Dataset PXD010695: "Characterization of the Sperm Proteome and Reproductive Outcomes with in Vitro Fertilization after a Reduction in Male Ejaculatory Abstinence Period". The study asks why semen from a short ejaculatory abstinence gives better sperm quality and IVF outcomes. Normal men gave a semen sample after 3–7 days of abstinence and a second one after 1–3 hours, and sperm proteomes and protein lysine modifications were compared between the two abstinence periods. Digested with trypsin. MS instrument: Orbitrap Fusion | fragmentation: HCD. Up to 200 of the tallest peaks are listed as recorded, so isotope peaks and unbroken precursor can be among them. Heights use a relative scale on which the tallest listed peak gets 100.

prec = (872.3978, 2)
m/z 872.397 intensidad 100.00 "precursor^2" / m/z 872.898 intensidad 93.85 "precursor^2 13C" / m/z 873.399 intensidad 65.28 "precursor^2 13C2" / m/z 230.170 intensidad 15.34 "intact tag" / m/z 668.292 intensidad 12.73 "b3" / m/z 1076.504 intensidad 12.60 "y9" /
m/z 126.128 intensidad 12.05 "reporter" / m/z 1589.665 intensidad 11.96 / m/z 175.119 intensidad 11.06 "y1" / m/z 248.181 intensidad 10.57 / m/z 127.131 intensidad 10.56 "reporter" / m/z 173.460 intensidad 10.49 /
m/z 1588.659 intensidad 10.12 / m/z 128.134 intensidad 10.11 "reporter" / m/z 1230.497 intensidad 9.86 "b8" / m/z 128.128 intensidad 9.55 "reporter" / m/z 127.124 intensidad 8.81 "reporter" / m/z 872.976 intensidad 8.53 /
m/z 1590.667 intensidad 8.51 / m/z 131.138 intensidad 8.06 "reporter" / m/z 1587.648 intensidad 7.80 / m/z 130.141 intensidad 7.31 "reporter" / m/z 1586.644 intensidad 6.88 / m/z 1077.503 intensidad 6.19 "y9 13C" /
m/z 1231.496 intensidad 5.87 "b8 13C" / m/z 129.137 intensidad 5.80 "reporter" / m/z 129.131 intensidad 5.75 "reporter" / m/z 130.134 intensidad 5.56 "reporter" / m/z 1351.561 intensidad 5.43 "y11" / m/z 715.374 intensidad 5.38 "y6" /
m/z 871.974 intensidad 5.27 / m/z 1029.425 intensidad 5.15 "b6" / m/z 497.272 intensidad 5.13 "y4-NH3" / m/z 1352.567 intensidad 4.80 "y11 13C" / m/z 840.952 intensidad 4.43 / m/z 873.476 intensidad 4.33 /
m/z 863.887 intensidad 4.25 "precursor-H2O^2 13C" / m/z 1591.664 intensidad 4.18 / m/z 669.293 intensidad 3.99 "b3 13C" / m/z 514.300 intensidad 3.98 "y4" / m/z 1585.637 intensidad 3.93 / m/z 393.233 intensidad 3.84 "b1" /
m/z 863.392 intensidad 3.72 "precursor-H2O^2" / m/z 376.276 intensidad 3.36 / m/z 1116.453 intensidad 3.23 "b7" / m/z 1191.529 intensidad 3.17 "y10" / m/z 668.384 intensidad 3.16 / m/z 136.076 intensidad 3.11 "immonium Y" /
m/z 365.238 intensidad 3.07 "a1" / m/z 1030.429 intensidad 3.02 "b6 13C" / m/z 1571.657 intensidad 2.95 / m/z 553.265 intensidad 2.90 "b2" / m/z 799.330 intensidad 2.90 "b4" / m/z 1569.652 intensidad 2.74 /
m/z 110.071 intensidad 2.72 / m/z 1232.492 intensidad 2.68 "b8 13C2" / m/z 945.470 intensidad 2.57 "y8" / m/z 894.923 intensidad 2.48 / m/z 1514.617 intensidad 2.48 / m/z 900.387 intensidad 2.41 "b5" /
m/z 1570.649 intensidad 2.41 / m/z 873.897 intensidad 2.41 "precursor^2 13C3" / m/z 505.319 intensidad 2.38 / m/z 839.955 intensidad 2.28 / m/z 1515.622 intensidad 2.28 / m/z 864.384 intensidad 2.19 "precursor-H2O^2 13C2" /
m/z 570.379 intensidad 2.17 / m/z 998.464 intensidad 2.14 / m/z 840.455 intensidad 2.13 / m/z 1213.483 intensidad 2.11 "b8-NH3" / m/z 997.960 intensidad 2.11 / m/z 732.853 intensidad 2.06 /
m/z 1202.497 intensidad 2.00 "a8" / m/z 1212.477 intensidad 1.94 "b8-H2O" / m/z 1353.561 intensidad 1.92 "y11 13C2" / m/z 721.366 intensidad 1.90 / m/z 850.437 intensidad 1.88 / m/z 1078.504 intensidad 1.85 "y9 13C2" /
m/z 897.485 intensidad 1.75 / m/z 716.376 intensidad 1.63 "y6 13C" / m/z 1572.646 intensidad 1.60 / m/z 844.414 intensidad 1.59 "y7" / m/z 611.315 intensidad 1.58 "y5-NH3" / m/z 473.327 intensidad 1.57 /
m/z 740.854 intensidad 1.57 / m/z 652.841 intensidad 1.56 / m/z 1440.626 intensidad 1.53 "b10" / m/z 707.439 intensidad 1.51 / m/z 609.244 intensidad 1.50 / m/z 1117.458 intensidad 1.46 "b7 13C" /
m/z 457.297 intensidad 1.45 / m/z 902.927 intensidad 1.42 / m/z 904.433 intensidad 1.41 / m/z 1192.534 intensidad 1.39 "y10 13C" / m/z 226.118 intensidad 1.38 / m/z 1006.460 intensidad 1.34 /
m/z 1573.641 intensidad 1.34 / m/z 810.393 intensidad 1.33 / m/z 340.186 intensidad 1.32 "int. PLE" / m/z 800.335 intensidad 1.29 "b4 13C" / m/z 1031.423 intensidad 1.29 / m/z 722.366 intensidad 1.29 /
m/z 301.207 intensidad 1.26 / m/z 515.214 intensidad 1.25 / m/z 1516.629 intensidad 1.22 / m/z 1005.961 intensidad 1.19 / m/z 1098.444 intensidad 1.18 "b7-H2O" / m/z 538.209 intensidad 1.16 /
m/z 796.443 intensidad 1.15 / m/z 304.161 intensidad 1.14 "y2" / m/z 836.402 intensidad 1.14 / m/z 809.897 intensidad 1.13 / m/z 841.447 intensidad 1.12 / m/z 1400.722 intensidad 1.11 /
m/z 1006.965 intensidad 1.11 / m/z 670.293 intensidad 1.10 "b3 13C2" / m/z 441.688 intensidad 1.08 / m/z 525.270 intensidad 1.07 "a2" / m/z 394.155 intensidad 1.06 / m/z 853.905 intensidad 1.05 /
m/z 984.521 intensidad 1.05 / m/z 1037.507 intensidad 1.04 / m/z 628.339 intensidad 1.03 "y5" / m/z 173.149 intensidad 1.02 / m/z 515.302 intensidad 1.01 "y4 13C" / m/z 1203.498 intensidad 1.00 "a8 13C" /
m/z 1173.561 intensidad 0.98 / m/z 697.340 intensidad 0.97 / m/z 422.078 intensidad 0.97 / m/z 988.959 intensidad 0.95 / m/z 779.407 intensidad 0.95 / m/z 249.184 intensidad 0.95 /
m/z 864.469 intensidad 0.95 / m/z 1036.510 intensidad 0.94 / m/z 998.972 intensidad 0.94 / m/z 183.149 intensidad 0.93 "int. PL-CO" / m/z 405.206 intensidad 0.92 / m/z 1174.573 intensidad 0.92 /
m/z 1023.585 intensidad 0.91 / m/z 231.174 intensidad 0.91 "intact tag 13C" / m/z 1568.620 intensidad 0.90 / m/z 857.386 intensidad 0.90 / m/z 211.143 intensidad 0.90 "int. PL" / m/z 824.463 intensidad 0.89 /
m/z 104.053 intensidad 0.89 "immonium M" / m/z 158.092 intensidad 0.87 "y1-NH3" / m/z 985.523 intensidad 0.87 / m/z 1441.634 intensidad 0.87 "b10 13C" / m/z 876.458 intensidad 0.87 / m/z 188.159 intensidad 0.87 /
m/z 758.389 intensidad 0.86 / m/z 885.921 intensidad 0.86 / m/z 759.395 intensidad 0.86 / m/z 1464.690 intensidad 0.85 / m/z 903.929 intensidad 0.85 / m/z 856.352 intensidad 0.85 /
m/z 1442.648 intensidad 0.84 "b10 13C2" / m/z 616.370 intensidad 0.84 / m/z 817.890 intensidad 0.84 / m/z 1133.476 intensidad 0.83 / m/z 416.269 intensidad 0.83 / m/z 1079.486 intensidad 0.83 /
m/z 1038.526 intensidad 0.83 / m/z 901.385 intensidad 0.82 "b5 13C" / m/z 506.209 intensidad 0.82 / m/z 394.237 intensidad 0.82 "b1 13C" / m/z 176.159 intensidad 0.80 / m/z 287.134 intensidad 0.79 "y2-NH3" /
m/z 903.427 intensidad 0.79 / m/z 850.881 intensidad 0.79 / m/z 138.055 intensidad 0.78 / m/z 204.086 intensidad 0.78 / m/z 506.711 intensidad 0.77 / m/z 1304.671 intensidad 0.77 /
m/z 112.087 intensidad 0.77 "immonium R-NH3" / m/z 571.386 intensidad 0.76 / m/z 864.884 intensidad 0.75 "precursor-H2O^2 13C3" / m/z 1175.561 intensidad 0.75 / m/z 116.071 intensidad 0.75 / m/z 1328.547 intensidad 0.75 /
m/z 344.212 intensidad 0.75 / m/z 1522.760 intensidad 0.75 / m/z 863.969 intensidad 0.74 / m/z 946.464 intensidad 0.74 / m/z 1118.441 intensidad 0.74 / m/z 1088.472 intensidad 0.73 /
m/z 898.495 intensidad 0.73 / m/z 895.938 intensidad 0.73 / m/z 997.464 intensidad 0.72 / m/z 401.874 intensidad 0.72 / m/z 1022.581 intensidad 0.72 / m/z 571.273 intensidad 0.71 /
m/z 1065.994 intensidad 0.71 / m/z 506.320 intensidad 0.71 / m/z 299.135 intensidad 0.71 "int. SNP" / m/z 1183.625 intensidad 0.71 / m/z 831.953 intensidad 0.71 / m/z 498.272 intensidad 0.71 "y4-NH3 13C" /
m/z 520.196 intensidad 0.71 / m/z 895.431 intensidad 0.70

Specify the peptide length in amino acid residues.
Residues: 12.

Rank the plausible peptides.
(tmt)-YC(cam)DMTESNPLER
Probability: 99%
Likely co-fragmented peptide: (tmt)-NLLHVTDTGVGMTR, 2+, precursor 871.98. Ions: 457.297 b2, 570.379 b3, 707.439 b4, 721.366 y7, 1022.581 b7, 1036.510 y10, 1173.561 y11